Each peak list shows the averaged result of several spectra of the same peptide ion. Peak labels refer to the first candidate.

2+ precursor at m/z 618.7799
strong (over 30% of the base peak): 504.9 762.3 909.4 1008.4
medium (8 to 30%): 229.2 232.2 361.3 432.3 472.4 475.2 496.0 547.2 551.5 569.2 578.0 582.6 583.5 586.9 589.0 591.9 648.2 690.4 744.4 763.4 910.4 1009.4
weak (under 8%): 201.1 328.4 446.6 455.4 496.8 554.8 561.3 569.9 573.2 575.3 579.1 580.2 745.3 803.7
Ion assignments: 504.9 = y9++ | 762.3 = y7 | 909.4 = y8 | 1008.4 = y9 | 547.2 = y5 | 763.4 = y7 iso1 | 648.2 = y6 | 1009.4 = y9 iso1 | 432.3 = y4 | 910.4 = y8 iso1 | 475.2 = b4 | 232.2 = y2 | 744.4 = y7-H2O | 361.3 = y3 | 229.2 = b2 | 690.4 = b6 | 569.2 = y10++ | 201.1 = a2 | 561.3 = a5 | 455.4 = y8++ | 328.4 = b3
Best hit: VEVM(ox)NTDAEGR (prob. 99%)
Molecular formula: C48H81N15O21S | Intensity explained: 67% | Backbone bonds with an ion: 9 of 10 | Protein: Peptidase B (pepB, P37095) | Location: 271-281 | Order not shown by the fragments: G10-R11

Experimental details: Organism: Escherichia coli. Dissociation method: CID. Expect fragment mass errors of up to 0.5 m/z.